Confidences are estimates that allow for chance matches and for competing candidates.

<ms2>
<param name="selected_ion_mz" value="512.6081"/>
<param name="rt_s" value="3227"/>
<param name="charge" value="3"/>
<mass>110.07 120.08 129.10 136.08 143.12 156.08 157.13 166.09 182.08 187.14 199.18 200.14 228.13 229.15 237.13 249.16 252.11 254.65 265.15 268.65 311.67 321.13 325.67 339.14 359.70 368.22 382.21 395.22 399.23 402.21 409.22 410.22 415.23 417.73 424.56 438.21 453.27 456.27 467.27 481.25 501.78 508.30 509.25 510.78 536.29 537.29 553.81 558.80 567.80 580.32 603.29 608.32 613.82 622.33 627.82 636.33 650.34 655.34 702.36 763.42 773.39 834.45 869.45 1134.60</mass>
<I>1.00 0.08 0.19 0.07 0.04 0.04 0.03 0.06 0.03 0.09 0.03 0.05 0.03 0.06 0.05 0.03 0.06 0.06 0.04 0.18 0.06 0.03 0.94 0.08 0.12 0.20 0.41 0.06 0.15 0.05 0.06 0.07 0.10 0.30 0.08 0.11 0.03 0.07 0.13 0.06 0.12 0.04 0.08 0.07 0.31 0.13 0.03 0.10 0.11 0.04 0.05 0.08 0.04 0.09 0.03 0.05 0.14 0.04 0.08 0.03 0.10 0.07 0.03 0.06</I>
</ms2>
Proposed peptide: RLEHNLAVSNHVF - 99%
Precursor error: +1.3 ppm
Explained intensity: 72%
Precursor neutral mass: 1534.802 Da
Assignments:
- H immonium, 110.07
- b5++, 325.67
- b6++, 382.21
- b4+, 536.29
- b7++, 417.73
- b4++, 268.65
- b3+, 399.23
- b5+, 650.34
- b8++, 467.27
- b9-H2O++, 501.78
- internal VSNH, 438.21
- b10++, 567.80
- y7+, 773.39
- b10-H2O++, 558.80
- F immonium, 120.08
- internal SNH, 339.14
- y6+, 702.36
- b7+, 834.45
- b9++, 510.78
- b7-NH3++, 409.22
- y1+, 166.09
- b10+, 1134.60
- internal HN, 252.11
- internal NL-CO, 200.14
- y5+, 603.29
- internal HV, 237.13
- b11++, 636.33
- y3+, 402.21
- a4+, 508.30
- y2+, 265.15
- y8-NH3+, 869.45
- internal SNH-H2O, 321.13
- b11-NH3++, 627.82
- internal NL, 228.13
- b6+, 763.42

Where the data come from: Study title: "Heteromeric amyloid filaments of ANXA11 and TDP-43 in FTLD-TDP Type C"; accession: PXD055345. This one is from Homo sapiens. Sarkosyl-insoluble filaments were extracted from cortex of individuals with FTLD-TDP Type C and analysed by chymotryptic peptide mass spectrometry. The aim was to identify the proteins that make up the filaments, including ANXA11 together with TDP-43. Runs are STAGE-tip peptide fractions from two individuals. Sample conditions: material: prefrontal cortex, sarkosyl-insoluble filament extract; clinical group: FTLD-TDP type C; extract: sarkosyl-insoluble, chymotrypsin digest; fraction: 4. Protease used: chymotrypsin. Data were collected with HCD fragmentation on Q Exactive Plus.